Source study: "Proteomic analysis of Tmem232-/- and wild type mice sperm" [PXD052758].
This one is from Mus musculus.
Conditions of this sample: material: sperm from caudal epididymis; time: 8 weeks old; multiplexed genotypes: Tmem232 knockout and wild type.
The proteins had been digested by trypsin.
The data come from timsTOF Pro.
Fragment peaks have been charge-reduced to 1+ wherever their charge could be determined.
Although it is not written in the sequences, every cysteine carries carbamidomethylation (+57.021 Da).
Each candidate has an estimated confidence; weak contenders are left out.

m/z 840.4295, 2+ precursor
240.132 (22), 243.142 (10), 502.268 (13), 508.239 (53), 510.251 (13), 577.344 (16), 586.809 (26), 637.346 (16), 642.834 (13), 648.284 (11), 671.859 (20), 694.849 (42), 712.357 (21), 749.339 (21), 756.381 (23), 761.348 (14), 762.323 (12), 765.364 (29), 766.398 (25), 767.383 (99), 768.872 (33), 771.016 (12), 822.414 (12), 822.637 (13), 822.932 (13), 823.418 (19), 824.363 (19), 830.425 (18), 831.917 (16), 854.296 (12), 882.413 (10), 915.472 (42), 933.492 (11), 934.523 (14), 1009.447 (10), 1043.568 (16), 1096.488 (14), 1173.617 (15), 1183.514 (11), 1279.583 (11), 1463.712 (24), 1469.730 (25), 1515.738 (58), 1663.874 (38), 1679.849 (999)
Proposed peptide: LGGK(me2)LSSEDKETMEK
Reliability: favoured
Competing matches: none
Peak identities: 508.24 [y4+], 586.81 [b11++], 637.35 [b12++], 767.38 [b14++], 831.92 [precursor-NH3++], 915.47 [b9+], 1009.45 [y8+], 1043.57 [b10+], 1096.49 [y9+], 1183.51 [y10+], 1279.58 [y11-NH3+], 1515.74 [b14-H2O+], 1679.85 [precursor+]